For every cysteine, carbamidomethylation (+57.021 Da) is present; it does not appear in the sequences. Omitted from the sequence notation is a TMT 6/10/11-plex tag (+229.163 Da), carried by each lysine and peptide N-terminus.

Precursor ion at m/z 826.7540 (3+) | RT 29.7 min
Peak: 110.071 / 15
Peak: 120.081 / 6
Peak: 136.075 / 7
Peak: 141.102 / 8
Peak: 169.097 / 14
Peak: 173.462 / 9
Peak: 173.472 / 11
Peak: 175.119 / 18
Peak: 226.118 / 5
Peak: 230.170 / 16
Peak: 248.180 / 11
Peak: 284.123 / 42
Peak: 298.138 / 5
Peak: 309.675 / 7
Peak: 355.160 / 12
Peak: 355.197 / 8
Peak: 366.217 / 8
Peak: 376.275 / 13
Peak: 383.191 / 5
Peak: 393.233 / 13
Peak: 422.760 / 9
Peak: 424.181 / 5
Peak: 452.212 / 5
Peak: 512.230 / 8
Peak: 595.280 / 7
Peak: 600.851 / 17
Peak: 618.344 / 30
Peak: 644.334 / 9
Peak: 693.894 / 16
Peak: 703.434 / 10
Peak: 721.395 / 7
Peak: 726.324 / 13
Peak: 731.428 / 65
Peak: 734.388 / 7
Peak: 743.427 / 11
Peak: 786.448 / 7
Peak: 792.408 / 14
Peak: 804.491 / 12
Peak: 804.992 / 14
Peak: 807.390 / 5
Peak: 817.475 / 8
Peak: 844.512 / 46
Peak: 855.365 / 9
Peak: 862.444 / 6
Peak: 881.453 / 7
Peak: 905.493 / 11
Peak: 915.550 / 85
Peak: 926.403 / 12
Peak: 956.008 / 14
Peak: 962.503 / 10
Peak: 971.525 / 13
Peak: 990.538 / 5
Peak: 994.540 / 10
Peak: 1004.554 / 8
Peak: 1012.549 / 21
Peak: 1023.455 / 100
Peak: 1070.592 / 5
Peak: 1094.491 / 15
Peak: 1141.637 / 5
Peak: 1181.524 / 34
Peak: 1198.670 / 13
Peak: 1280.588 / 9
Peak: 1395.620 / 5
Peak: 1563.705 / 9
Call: YPQIIAPADVSAPAEMGFTDR
Est. probability: 99%
Elemental formula: C108[13C]4H173N26[15N]O34S | Error: -2.5 ppm | Intensity explained: 66% | Backbone bonds with an ion: 15 of 20 | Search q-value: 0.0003 | Precursor neutral mass: 2477.240 Da
Annotation: 120.081 is imm. F; 136.075 is imm. Y; 141.102 is AP-CO internal; 169.097 is AP internal; 175.119 is y1; 226.118 is PQ internal; 230.170 is tag ion; 284.123 is PAD internal; 298.138 is PAE internal; 355.160 is APAD internal; 355.197 is VSAP internal; 383.191 is PADV internal; 393.233 is b1; 512.230 is y9++; 595.280 is y5; 618.344 is b3; 703.434 is a4; 726.324 is y6; 731.428 is b4; 844.512 is b5; 855.365 is y7; 915.550 is b6; 926.403 is y8; 1023.455 is y9; 1094.491 is y10; 1181.524 is y11; 1198.670 is b9; 1280.588 is y12; 1395.620 is y13; 1563.705 is y15

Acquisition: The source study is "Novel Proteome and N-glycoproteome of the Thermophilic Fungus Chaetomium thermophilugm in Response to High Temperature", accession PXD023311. The sample material stems from Thermochaetoides thermophila. Conditions of this sample: strain: CGMCC 3.17990; material: mycelium; medium: CCM medium; time: 3 days growth; temperature: 30, 50 and 55 °C mixed in one TMT set; fraction: 1. Proteolysis was carried out with trypsin. Instrument = Q Exactive Plus; fragmentation = HCD.